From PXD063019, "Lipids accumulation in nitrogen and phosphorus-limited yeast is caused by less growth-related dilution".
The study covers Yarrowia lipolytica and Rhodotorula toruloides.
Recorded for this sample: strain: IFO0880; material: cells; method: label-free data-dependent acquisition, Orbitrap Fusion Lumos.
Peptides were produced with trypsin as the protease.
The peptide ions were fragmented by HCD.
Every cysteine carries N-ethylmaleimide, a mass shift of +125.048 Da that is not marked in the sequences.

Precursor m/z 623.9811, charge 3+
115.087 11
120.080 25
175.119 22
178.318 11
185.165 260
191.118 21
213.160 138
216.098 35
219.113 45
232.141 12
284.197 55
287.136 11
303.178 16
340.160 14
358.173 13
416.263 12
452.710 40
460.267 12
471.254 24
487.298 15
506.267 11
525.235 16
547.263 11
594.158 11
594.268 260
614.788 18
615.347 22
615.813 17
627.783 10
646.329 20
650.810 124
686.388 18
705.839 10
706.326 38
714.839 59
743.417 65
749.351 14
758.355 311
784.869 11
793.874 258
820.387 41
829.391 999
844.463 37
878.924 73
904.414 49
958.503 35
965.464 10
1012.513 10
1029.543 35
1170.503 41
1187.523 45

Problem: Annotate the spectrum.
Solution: y1 at 175.119, a2 at 185.165, b2 at 213.160, internal SQ at 216.098, b3 at 284.197, y2-NH3 at 287.136, internal AASQ at 358.173, y7++ at 452.710, y3 at 460.267, y10++ at 594.268, y5 at 646.329, y11++ at 650.810, y12-H2O++ at 705.839, y12-NH3++ at 706.326, y12++ at 714.839, y13-H2O++ at 749.351, y13++ at 758.355, y14-H2O++ at 784.869, y14++ at 793.874, y15-H2O++ at 820.387, y15++ at 829.391, y16++ at 878.924, y7 at 904.414, y10-NH3 at 1170.503, y10 at 1187.523

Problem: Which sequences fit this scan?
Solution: LVAASQLPADEEGERER - high, 99%
Probable co-eluting peptide: FAANTGAQAIAGR (2+), giving b2 at 219.113, y2 at 232.141, y3 at 303.178, y4 at 416.263, y5 at 487.298, y8 at 743.417, y9 at 844.463, y10 at 958.503, y11 at 1029.543